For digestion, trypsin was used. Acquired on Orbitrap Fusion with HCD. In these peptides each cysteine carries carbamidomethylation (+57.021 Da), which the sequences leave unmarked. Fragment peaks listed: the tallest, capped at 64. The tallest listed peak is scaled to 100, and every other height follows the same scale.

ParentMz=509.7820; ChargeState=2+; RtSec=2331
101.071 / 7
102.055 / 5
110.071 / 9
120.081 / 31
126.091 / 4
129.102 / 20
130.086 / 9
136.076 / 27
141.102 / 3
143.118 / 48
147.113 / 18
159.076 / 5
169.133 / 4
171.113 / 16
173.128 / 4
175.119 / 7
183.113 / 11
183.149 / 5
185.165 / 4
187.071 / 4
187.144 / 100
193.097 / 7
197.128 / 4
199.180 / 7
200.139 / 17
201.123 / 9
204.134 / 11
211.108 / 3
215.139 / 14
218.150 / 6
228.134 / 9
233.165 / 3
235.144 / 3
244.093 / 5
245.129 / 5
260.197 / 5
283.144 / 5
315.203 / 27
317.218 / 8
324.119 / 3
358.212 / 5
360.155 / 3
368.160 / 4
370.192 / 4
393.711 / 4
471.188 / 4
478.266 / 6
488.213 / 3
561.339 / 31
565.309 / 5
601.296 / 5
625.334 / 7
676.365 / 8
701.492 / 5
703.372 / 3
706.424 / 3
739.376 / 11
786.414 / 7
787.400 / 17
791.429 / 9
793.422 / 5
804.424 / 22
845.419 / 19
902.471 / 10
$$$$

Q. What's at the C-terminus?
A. Residue: lysine (K).

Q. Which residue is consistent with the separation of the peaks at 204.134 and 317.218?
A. gap=113.084; residue=leucine or isoleucine (L/I); residue mass=113.084

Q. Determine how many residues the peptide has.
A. Residue count: 9.

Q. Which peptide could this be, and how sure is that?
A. TIQDPFIGK
P(correct): 99%

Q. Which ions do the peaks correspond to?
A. 187.144 = a2, 143.118 = IG-CO internal, 120.081 = immonium F, 561.339 = y5, 315.203 = a3, 804.424 = y7, 129.102 = y1-H2O, 147.113 = y1, 787.400 = y7-NH3, 171.113 = IG internal, 215.139 = b2, 204.134 = y2, 130.086 = y1-NH3, 317.218 = y3, 676.365 = y6, 786.414 = y7-H2O, 101.071 = immonium Q, 245.129 = PF internal, 244.093 = QD internal, 358.212 = PFI internal, 197.128 = b2-H2O, 393.711 = y7-H2O++, 488.213 = QDPF internal, 360.155 = DPF internal

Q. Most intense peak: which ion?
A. The ion observed at m/z 187.144 is a2. It represents the first 2 residues (TI), charge 1+, minus CO.

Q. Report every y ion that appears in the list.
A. y1, y2, y3, y5, y6 and y7.

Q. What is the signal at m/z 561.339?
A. m/z 561.339 represents y5, namely the last 5 residues (PFIGK), charge 1+.

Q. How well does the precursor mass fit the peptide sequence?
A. The calculated m/z equals 509.7820; accordingly, the error equals 0.0 ppm.